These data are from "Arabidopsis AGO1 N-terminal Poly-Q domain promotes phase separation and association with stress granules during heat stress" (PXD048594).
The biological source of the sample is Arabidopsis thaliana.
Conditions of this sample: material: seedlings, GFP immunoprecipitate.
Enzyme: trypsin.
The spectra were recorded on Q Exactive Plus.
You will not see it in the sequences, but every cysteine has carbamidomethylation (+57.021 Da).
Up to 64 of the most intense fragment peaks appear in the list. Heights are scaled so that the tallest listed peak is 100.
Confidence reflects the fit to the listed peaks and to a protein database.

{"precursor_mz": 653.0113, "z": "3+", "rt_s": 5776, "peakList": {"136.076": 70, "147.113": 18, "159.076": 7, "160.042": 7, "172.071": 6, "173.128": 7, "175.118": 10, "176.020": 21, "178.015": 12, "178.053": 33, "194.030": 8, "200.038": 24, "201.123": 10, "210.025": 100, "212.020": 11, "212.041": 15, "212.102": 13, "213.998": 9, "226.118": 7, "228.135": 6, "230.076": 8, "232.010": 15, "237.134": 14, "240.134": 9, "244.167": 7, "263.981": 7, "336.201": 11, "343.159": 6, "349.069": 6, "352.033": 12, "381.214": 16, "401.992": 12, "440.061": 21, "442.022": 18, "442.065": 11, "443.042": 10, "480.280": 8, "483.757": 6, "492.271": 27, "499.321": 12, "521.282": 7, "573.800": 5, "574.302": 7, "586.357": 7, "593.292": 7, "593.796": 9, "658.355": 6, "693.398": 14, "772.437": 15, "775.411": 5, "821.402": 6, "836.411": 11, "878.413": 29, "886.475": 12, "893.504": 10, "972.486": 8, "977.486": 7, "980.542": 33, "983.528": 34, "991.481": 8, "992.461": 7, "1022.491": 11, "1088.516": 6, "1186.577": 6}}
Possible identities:
* VHVGQGQDGVSSINVVYAK | 99%
Mass error: +2.8 ppm; Backbone bonds with an ion: 11 of 18; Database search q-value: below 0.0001; From protein: Jacalin-related lectin 33 (JAL33, O04311); Protein's organism: Arabidopsis thaliana; Measured neutral mass: 1956.012 Da
Peak assignments:
- 136.08: immonium Y
- 147.11: y1
- 201.12: y2-NH3
- 237.13: b2
- 336.20: b3
- 381.21: y3
- 480.28: y4
- 521.28: b5
- 574.30: y17+++
- 693.40: y6
- 821.40: b8
- 878.41: b9
- 893.50: y8
- 977.49: b10
- 980.54: y9